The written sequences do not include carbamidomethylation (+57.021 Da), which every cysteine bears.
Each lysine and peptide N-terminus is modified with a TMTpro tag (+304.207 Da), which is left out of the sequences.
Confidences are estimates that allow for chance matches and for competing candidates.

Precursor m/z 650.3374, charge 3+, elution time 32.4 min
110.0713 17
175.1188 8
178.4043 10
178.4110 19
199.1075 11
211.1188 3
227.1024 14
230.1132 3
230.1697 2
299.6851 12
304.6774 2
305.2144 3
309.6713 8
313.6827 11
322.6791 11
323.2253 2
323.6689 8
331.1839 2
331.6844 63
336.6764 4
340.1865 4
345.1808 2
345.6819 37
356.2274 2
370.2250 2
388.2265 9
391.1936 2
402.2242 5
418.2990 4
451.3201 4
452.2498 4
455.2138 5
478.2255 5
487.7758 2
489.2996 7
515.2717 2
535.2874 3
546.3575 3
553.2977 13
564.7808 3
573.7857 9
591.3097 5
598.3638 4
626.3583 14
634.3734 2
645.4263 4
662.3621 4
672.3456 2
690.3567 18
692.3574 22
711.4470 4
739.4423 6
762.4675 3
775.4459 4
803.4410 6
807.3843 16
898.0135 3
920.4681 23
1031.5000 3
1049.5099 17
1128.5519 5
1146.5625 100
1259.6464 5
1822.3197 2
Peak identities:
m/z 175.1188: y1
m/z 391.1936: y3
m/z 478.2255: y4
m/z 591.3097: y5
m/z 692.3574: y6
m/z 807.3843: y7
m/z 920.4681: y8
m/z 1049.5099: y9
m/z 1146.5625: y10
m/z 573.7857: y10++
m/z 1259.6464: y11
m/z 452.2498: b1
m/z 553.2977: b2
m/z 690.3567: b3
m/z 345.6819: b3++
m/z 803.4410: b4
m/z 402.2242: b4++
m/z 515.2717: b6++
m/z 1031.5000: y9-H2O
m/z 1128.5519: y10-H2O
m/z 564.7808: y10-H2O++
m/z 489.2996: b2-CH4SO
m/z 535.2874: b2-H2O
m/z 626.3583: b3-CH4SO
m/z 672.3456: b3-H2O
m/z 336.6764: b3-H2O++
m/z 739.4423: b4-CH4SO
m/z 662.3621: a3
m/z 775.4459: a4
m/z 199.1075: int(PE-CO)
m/z 227.1024: int(PE)
m/z 340.1865: int(LPE)
m/z 455.2138: int(PELD)
m/z 110.0713: imm(H)
m/z 305.2144: cleaved tag
Possible peptides:
1) M[Oxidation]THLPELDTLSSER | 0.99
PTMs: oxidation on M1; Calculated mass: 1947.9896 Da; Precursor mass error: +0.4 ppm; Backbone bonds with an ion: 12 of 13; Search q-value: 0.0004; Protein match: Protein transport protein Sec24B (SEC24B, O95487); Organism: Homo sapiens; Stretches of unproven order: S12-E13

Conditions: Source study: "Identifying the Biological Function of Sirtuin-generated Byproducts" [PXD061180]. The sample analysed here came from Homo sapiens. Digested with trypsin. The fragmentation method was HCD, and the measurements were made on Orbitrap Fusion Lumos.